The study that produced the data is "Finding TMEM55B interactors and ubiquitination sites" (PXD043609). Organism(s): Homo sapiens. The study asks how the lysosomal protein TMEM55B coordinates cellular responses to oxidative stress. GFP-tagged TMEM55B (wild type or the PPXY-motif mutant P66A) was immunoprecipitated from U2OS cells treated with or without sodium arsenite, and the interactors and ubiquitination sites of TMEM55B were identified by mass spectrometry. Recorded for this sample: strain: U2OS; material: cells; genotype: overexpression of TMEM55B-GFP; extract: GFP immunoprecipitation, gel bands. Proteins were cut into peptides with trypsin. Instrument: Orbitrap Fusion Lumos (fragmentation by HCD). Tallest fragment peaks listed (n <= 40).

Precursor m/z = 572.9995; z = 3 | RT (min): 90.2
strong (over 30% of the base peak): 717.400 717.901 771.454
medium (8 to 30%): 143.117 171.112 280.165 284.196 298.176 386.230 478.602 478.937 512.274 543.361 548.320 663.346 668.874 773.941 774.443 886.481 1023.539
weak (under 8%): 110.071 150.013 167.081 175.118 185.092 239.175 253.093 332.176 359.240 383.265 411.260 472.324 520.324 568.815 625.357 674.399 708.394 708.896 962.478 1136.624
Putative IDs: {"GLLPSLLHDPMALLAR": "99%"}
Chemical formula: C78H133N21O20S; Precursor error: +0.6 ppm; Intensity explained: 95%; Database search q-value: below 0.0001; Source protein: AP-5 complex subunit beta-1 (AP5B1, Q2VPB7); Location: 400-415; Residues whose order the peaks leave open: G1-L2, L14-A15
Peaks accounted for: Imm-H (110.071); a2 (143.117); internal PS-H2O (167.081); b2 (171.112); y1 (175.118); internal PS (185.092); internal HD (253.093); internal LPS-H2O (280.165); b3 (284.196); internal LPS (298.176); y3 (359.240); y7^2 (386.230); internal LLPS (411.260); y4 (472.324); y13^3 (478.602); y13^3 M+1 (478.937); y9^2 (512.274); y5 (543.361); internal PSLLH (548.320); y10^2 (568.815); y11^2 (625.357); internal PSLLHD (663.346); y12^2 (668.874); y6 (674.399); y13-H2O^2 (708.394); y13-H2O^2 M+1 (708.896); y13^2 (717.400); y13^2 M+1 (717.901); y7 (771.454); y14^2 (773.941); y14^2 M+1 (774.443); y8 (886.481); y9 (1023.539); y10 (1136.624)